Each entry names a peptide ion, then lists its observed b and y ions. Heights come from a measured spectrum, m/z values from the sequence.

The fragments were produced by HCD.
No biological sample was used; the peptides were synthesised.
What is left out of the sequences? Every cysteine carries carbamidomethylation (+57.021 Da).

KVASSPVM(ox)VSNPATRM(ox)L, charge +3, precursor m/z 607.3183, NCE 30
132.102 = 27 y1
228.171 = 41 b2
279.137 = 20 y2
285.666 = 57 b6^2
299.208 = 46 b3
335.200 = 79 b7^2
352.692 = 543 y6^2
386.240 = 39 b4
408.718 = 544 b8^2
409.713 = 82 y7^2
435.238 = 34 y3
453.229 = 8 y8^2
458.252 = 102 b9^2
473.272 = 176 b5
501.768 = 93 b10^2
502.763 = 14 y9^2
536.286 = 148 y4
558.790 = 26 b11^2
570.325 = 37 b6
576.281 = 20 y10^2
607.316 = 298 b12^2
607.323 = 298 y5
642.834 = 11 b13^2
669.393 = 496 b7
674.342 = 28 y12^2
704.376 = 999 y6
717.858 = 7 y13^2
771.409 = 18 b15^2
816.428 = 370 b8
818.419 = 293 y7
844.927 = 21 b16^2
905.451 = 202 y8
915.497 = 102 b9
1002.529 = 42 b10
1004.519 = 82 y9
1116.572 = 73 b11
1151.555 = 21 y10

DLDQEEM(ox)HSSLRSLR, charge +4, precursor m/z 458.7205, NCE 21
175.119 = 3 y1
229.118 = 100 b2
344.145 = 14 b3
368.198 = 9 y9^3
409.746 = 15 y7^2
411.212 = 11 y10^3
454.226 = 63 y11^3
478.275 = 8 y8^2
496.912 = 88 y12^3
535.255 = 999 y13^3
551.793 = 14 y9^2
572.949 = 16 y14^3
616.314 = 26 y10^2
680.836 = 70 y11^2

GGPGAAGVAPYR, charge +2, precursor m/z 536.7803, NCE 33
115.050 = 22 b2
175.119 = 297 y1
212.103 = 183 b3
269.124 = 213 b4
338.182 = 43 y2
340.162 = 360 b5
411.199 = 188 b6
435.235 = 217 y3
468.220 = 59 b7
479.759 = 611 y10^2
506.272 = 523 y4
567.289 = 75 b8
605.341 = 162 y5
638.326 = 73 b9
662.362 = 999 y6
733.399 = 987 y7
804.436 = 264 y8
861.458 = 311 y9

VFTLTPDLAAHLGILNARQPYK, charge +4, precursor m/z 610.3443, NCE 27
147.113 = 59 y1
247.144 = 307 b2
348.192 = 134 b3
470.605 = 48 y12^3
555.658 = 83 y15^3
626.351 = 952 y17^3
660.034 = 793 y18^3
697.729 = 40 y19^3
705.404 = 106 y12^2
725.409 = 234 b14^2
731.411 = 183 y20^3
740.923 = 135 y13^2
776.441 = 203 y14^2
832.983 = 122 y15^2
890.497 = 98 y16^2
939.023 = 999 y17^2
989.547 = 377 y18^2
989.553 = 377 y8
1046.089 = 58 y19^2

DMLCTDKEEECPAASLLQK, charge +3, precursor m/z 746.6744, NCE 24
147.113 = 44 y1
247.075 = 401 b2
275.171 = 49 y2
360.159 = 167 b3
388.255 = 43 y3
414.253 = 709 y8^2
494.268 = 221 y9^2
501.340 = 33 y4
520.189 = 46 b4
558.790 = 15 y10^2
561.726 = 44 b9^2
588.372 = 127 y5
621.237 = 15 b5
626.247 = 119 b10^2
659.409 = 186 y6
706.262 = 100 b11^2
730.446 = 127 y7
736.264 = 14 b6
751.880 = 21 y13^2
825.826 = 14 b14^2
827.499 = 999 y8
859.917 = 188 y15^2
864.359 = 34 b7
939.932 = 356 y16^2
987.529 = 105 y9
993.402 = 51 b8
996.474 = 147 y17^2
1116.572 = 30 y10
1122.444 = 94 b9
1251.487 = 207 b10
1411.517 = 103 b11

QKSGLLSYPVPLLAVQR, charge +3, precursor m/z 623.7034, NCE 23
175.119 = 21 y1
257.161 = 8 b2
303.178 = 15 y2
357.711 = 8 b7^2
398.756 = 678 y7^2
402.246 = 26 y3
439.243 = 89 b8^2
473.283 = 89 y4
487.769 = 147 b9^2
496.816 = 138 y9^2
514.298 = 32 b5
537.303 = 182 b10^2
578.348 = 49 y10^2
585.830 = 18 b11^2
586.367 = 111 y5
642.372 = 21 b12^2
699.451 = 42 y6
714.414 = 46 b7
796.504 = 999 y7
877.478 = 188 b8
895.572 = 45 y8
992.625 = 192 y9
1073.599 = 171 b10

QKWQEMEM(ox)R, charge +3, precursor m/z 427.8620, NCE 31
175.119 = 781 y1
222.124 = 181 b3^2
257.161 = 44 b2
291.622 = 49 y4^2
322.154 = 639 y2
443.240 = 249 b3
451.197 = 999 y3
582.237 = 679 y4
711.280 = 271 y5
839.339 = 149 y6